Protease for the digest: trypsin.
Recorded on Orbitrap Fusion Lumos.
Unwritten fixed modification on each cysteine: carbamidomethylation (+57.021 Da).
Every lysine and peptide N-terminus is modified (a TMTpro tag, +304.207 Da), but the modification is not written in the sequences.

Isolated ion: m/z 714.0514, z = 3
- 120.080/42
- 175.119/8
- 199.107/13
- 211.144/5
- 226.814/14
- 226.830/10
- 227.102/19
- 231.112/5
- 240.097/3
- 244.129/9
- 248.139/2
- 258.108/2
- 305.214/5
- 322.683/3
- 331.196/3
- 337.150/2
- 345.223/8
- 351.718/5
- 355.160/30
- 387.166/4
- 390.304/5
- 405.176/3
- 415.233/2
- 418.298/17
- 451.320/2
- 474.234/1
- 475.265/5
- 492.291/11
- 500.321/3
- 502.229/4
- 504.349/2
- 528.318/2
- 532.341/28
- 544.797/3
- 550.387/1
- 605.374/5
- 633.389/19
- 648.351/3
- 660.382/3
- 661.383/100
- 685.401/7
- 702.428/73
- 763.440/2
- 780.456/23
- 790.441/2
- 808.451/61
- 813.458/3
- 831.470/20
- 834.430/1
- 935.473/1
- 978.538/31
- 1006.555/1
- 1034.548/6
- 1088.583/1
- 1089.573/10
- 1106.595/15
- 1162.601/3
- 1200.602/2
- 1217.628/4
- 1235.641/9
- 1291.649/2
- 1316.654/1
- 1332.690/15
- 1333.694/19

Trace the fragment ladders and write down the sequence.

From precursor m/z 714.0514 and charge 3+, the neutral mass comes to 2139.132 Da.

The y series is read from the C-terminus and starts from water plus a proton (19.018):
y1 175.119: +156.101 = R
y3 345.223: +170.104 = a gap that may be A + V, or G + L/I (this step gives no order)
y4 492.291: +147.068 = F
y5 605.374: +113.083 = L/I
y6 702.428: +97.054 = P
y7 831.470: +129.042 = E
y8 978.538: +147.068 = F
y9 1106.595: +128.057 = Q
y10 1235.641: +129.046 = E
y11 1332.690: +97.049 = P
End of the y ladder to MH+: 807.45 = an open gap

The b series goes from the N-terminus, and its starting value is a proton (1.007):
b1 418.298: +417.291 = L/I with the terminal +304.21
b2 532.341: +114.043 = N
b3 661.383: +129.042 = E
b4 808.451: +147.068 = F
b6 1034.548: +226.097 = a gap that may be E + P (this step gives no order)
b7 1162.601: +128.053 = Q

Combined: LNEFPEQFEPLF(170.104 Da)R. These steps give only the mass of each gap. Leu and Ile weigh the same, so both are written L.

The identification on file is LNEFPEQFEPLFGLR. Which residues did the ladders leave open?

170.104 = GL (calculated 170.106)
Total: 2139.133 Da calculated, 2139.132 Da from the precursor.

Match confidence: 99%
Annotation:
- 120.080: immonium F
- 175.119: y1
- 199.107: int(PE-CO)
- 211.144: int(PL)
- 227.102: int(PE)
- 240.097: int(EQ-H2O)
- 258.108: int(EQ)
- 305.214: cleaved tag
- 337.150: int(PEQ-H2O)
- 345.223: y3
- 351.718: y6^2
- 355.160: int(PEQ)
- 387.166: int(EQF-H2O)
- 390.304: a1
- 405.176: int(EQF)
- 415.233: int(PLFG)
- 418.298: b1
- 475.265: y4-NH3
- 492.291: y4
- 502.229: int(FPEQ)
- 504.349: a2
- 528.318: int(PLFGL)
- 532.341: b2
- 544.797: y9-H2O^2
- 605.374: y5
- 633.389: a3
- 661.383: b3
- 685.401: y6-NH3
- 702.428: y6
- 780.456: a4
- 790.441: b4-H2O
- 808.451: b4
- 813.458: y7-H2O
- 831.470: y7
- 978.538: y8
- 1006.555: a6
- 1034.548: b6
- 1088.583: y9-H2O
- 1089.573: y9-NH3
- 1106.595: y9
- 1162.601: b7
- 1217.628: y10-H2O
- 1235.641: y10
- 1291.649: b8-H2O
- 1332.690: y11
- 1333.694: y11 isotope